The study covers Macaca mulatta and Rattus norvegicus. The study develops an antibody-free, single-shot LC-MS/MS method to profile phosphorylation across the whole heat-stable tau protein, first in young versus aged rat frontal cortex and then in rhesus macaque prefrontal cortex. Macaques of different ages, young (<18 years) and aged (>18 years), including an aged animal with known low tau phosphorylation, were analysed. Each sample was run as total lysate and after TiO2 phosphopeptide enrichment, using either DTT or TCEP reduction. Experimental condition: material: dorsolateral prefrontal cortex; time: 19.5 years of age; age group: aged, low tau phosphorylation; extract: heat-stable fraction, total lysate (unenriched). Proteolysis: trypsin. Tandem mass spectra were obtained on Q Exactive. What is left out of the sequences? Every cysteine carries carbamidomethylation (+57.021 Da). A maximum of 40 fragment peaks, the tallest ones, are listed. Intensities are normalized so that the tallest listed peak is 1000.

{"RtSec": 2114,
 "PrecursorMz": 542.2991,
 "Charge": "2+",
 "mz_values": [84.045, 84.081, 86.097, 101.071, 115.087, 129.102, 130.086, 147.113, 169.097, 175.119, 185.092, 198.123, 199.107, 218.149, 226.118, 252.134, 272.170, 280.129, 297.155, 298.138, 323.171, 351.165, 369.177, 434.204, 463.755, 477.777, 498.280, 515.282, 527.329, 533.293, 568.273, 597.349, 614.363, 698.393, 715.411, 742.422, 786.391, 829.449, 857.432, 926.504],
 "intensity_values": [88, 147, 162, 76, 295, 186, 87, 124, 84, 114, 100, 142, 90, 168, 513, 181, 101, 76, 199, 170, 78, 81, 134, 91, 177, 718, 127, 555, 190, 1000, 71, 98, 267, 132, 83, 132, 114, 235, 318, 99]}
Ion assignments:
* 84.045 = imm E-H2O
* 169.097 = internal PA
* 175.119 = y1
* 199.107 = a2
* 272.170 = y2
* 280.129 = b3-H2O
* 298.138 = b3
* 351.165 = b4-H2O
* 369.177 = b4
* 477.777 = y9(2+)
* 498.280 = y4-NH3
* 533.293 = precursor-H2O(2+)
* 597.349 = y5-NH3
* 614.363 = y5
* 698.393 = y6-NH3
* 715.411 = y6
Call: EPAATVSRPR
ID confidence: 99%
Mods: none
Chemical formula: C45H78N16O15
Calculated mass: 1082.5833 Da
Error: +0.4 ppm
Explained intensity: 43%
Bond coverage: 6 of 9
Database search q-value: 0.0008
Precursor neutral mass: 1082.584 Da